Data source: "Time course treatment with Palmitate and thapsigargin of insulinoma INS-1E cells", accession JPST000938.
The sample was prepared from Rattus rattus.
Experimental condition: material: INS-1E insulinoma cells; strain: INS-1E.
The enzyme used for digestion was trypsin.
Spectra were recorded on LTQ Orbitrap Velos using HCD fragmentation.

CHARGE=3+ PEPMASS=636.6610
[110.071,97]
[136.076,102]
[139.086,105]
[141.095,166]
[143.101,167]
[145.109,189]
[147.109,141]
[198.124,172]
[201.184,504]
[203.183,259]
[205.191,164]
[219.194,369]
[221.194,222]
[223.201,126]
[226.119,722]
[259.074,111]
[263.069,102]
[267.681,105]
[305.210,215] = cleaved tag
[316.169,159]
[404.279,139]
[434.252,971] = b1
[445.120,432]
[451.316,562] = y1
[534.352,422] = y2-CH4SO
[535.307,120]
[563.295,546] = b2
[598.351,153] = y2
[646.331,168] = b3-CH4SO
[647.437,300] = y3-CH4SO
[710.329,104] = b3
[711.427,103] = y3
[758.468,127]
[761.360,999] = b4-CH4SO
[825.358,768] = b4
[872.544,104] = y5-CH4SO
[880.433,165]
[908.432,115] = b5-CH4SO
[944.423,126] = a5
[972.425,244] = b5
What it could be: {"[iTRAQ8plex]-EEM[Oxidation]DFPQLM[Oxidation]K[iTRAQ8plex]": "99%"}
PTMs: an iTRAQ 8-plex tag on the N-terminus, oxidation on M3, oxidation on M9 and an iTRAQ 8-plex tag on K10
Elemental formula: C69[13C]14H134N18[15N]2O26S2
Matched intensity: 54%
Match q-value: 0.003
Measured neutral mass: 1906.961 Da
Residues whose order the peaks leave open: P6-Q7